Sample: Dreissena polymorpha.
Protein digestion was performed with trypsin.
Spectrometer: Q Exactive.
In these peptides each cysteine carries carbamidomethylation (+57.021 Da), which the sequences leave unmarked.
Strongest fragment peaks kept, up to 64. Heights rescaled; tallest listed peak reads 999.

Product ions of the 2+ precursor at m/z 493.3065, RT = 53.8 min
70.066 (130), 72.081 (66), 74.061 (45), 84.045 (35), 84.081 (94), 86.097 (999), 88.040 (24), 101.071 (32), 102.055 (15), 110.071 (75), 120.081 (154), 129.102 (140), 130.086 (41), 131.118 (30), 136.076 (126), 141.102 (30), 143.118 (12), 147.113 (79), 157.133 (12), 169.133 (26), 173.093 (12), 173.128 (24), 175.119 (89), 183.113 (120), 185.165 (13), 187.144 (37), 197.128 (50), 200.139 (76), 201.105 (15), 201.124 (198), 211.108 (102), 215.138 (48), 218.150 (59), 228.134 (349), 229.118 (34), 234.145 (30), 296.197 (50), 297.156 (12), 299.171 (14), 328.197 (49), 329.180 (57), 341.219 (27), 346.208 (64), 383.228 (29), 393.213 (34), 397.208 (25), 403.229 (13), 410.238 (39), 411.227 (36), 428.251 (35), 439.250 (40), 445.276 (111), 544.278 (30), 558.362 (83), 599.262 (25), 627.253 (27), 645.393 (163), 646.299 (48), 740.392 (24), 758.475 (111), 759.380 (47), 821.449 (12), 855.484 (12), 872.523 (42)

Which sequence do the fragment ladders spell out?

The precursor is at m/z 493.3065, its charge is 2+, and its neutral mass is 984.598 Da.

y ladder as read from the C-terminus, with water plus a proton (19.018) as the base:
y1 147.113: +128.095 = K
y2 218.150: +71.037 = A
y3 346.208: +128.058 = Q
y4 445.276: +99.068 = V
y5 558.362: +113.086 = L/I
y6 645.393: +87.031 = S
y7 758.475: +113.082 = L/I
y8 872.523: +114.048 = N
Intact peptide (MH+) less the final y ion: 113.08 = L/I

b ladder as read from the N-terminus, with a proton (1.007) as the base:
b2 228.134: +227.127 = maybe A + R, or L/I + N, or Q + V; order not shown
b3 341.219: +113.085 = L/I
b4 428.251: +87.032 = S

The matching sequence is LNLSIVQAK, which has a calculated mass of 984.597 Da. The ladders do not distinguish L from I.

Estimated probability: 0.99
Fragment matches: 86.10 is immonium L/I, 228.13 is b2, 201.12 is y2-NH3, 645.39 is y6, 129.10 is y1-H2O, 758.48 is y7, 445.28 is y4, 211.11 is b2-NH3, 84.08 is immonium K-NH3, 558.36 is y5, 147.11 is y1, 200.14 is a2, 72.08 is immonium V, 346.21 is y3, 218.15 is y2, 329.18 is y3-NH3, 328.20 is y3-H2O, 872.52 is y8, 130.09 is y1-NH3, 410.24 is b4-H2O, 411.23 is b4-NH3, 84.05 is immonium Q-NH3, 428.25 is b4, 101.07 is immonium Q, 341.22 is b3, 299.17 is internal-VQA